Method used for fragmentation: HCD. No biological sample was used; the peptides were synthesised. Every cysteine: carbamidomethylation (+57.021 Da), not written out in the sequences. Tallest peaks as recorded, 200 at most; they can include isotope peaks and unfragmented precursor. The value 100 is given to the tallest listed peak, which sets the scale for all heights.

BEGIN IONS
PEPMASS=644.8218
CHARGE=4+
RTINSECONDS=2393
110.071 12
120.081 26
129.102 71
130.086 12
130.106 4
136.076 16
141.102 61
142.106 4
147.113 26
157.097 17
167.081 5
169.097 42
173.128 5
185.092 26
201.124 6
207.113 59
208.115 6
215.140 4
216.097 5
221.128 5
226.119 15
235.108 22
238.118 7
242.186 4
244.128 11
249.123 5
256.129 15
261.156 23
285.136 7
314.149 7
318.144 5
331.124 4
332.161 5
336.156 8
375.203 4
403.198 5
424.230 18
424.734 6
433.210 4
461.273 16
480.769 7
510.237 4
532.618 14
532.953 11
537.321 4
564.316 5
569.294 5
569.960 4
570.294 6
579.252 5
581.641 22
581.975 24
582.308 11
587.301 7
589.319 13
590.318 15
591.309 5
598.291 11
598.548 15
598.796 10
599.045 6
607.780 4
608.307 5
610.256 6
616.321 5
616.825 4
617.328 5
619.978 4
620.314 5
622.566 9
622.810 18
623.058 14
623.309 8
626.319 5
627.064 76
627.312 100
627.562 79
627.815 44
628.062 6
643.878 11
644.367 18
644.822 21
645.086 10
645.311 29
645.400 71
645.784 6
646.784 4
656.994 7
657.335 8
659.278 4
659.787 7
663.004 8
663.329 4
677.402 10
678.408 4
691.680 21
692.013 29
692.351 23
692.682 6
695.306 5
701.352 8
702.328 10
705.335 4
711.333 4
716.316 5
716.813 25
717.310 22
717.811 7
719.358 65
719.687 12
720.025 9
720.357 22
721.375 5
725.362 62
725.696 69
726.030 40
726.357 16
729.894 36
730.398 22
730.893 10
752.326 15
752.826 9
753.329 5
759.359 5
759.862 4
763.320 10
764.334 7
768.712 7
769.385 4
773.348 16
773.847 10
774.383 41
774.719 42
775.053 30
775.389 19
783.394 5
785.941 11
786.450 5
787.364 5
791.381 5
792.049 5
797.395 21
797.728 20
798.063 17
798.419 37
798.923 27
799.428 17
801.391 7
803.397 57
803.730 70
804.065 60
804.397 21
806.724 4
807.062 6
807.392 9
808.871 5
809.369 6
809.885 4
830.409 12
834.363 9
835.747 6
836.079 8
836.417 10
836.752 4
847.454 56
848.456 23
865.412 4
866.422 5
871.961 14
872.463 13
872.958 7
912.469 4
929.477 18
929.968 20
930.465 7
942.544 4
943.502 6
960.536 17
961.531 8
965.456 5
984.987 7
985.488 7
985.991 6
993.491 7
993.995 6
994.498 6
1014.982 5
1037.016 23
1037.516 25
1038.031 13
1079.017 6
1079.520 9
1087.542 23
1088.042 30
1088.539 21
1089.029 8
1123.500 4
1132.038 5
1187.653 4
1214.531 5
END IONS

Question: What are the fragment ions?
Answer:
* 147.113 = y1 +K
* 261.156 = y2 +N
* 461.273 = y4 +SL
* 590.318 = y5 +E
* 719.358 = y6 +E
* 847.454 = y7 +K
* 424.230 = y7 2+
* 960.536 = y8 +L
* 480.769 = y8 2+
* 729.894 = y13 2+
* 798.419 = y14 2+ +H
* 532.618 = y14 3+
* 871.961 = y15 2+ +F
* 581.641 = y15 3+
* 1037.016 = y18 2+ +SQD
* 691.680 = y18 3+
* 1087.542 = y19 2+ +T
* 725.362 = y19 3+
* 774.383 = y20 3+ +F
* 803.397 = y21 3+ +S
* 835.747 = y22 3+ +P
* 627.064 = y22 4+
* 169.097 = b2 +AP
* 256.129 = b3 +S
* 403.198 = b4 +F
* 834.363 = b8
* 695.306 = b13 2+
* 752.326 = b14 2+ +N
* 808.871 = b15 2+ +L
* 865.412 = b16 2+ +L
* 619.978 = b17 3+ +K
* 129.102 = y1-H2O
* 130.086 = y1-NH3
* 244.128 = y2-NH3
* 701.352 = y6-H2O
* 702.328 = y6-NH3
* 943.502 = y8-NH3
* 721.375 = y13-NH3 2+
* 1079.017 = y19-NH3 2+
* 238.118 = b3-H2O
* 579.252 = b11-H2O 2+
* 141.102 = a2
* 375.203 = a4
* 644.822 = precursor 4+
* 157.097 = int(PS-CO)
* 167.081 = int(PS-H2O)
* 173.128 = int(SL-CO)
* 185.092 = int(PS)
* 201.124 = int(SL)
* 207.113 = int(SF-CO)
* 216.097 = int(SQ)
* 221.128 = int(FT-CO)
* 235.108 = int(SF)
* 242.186 = int(LK)
* 249.123 = int(FT)
* 285.136 = int(FH)
* 314.149 = int(PSF-H2O)
* 318.144 = int(SFT-H2O)
* 331.124 = int(SQD)
* 332.161 = int(PSF)
* 336.156 = int(SFT)
* 433.210 = int(PSFT)
* 110.071 = immonium H
* 120.081 = immonium F
* 130.106 = y1-H2O isotope
* 142.106 = a2 isotope
* 208.115 = int(SF-CO) isotope
* 424.734 = y7 2+ isotope
* 532.953 = y14 3+ isotope
* 581.975 = y15 3+ isotope
* 582.308 = y15 3+ 2nd isotope
* 620.314 = b17 3+ isotope
* 627.312 = y22 4+ isotope
* 627.562 = y22 4+ 2nd isotope
* 627.815 = y22 4+ 3rd isotope
* 692.013 = y18 3+ isotope
* 692.351 = y18 3+ 2nd isotope
* 692.682 = y18 3+ 3rd isotope
* 720.357 = y6 isotope
* 725.696 = y19 3+ isotope
* 726.030 = y19 3+ 2nd isotope
* 730.398 = y13 2+ isotope
* 730.893 = y13 2+ 2nd isotope
* 752.826 = b14 2+ isotope
* 753.329 = b14 2+ 2nd isotope
* 774.719 = y20 3+ isotope
* 775.053 = y20 3+ 2nd isotope
* 775.389 = y20 3+ 3rd isotope
* 798.923 = y14 2+ isotope
* 799.428 = y14 2+ 2nd isotope
* 803.730 = y21 3+ isotope
* 804.065 = y21 3+ 2nd isotope
* 804.397 = y21 3+ 3rd isotope
* 809.369 = b15 2+ isotope
* 836.079 = y22 3+ isotope
* 836.417 = y22 3+ 2nd isotope
* 836.752 = y22 3+ 3rd isotope
* 848.456 = y7 isotope
* 872.463 = y15 2+ isotope
* 872.958 = y15 2+ 2nd isotope
* 1037.516 = y18 2+ isotope
* 1079.520 = y19-NH3 2+ isotope
* 1088.042 = y19 2+ isotope
* 1088.539 = y19 2+ 2nd isotope

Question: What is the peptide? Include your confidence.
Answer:
1) APSFTSQDFHGDVNLLKEESLNK, 99%